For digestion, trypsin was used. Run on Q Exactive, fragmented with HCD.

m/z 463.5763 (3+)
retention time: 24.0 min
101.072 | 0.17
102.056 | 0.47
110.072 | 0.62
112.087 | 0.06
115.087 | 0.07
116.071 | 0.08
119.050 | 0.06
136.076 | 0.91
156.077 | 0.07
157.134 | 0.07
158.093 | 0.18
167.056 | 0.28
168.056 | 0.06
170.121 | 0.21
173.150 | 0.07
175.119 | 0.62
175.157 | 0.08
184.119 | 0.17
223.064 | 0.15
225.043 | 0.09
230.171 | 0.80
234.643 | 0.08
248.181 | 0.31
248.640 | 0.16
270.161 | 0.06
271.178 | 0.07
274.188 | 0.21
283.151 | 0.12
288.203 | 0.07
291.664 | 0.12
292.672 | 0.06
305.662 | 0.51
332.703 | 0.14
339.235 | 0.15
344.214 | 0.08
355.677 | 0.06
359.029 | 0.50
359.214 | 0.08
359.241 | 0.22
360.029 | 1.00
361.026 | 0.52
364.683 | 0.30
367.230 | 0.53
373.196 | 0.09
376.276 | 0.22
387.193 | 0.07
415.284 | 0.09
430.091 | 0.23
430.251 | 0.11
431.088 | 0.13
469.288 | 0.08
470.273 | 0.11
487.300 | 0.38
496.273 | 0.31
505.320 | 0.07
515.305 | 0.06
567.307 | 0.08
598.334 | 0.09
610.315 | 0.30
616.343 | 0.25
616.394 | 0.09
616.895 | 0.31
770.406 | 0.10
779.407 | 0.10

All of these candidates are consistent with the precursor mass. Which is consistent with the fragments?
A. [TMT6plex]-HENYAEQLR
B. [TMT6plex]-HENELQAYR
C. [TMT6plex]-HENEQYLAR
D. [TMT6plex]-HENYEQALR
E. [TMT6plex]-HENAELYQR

D, [TMT6plex]-HENYEQALR. Matched b and y ions stand at 11 for A, 8 for B, 9 for C, 13 for D and 8 for E.

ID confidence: 99%
Labelled peaks: 175.119 (y1); 288.203 (y2); 359.241 (y3); 487.300 (y4); 616.343 (y5); 779.407 (y6); 367.230 (b1); 184.119 (b1++); 496.273 (b2); 248.640 (b2++); 610.315 (b3); 305.662 (b3++); 387.193 (b4++); 158.093 (y1-NH3); 271.178 (y2-NH3); 469.288 (y4-H2O); 470.273 (y4-NH3); 598.334 (y5-H2O); 339.235 (a1); 101.072 (Q immonium); 102.056 (E immonium); 110.072 (H immonium); 112.087 (R-NH3 immonium); 136.076 (Y immonium); 230.171 (cleaved tag)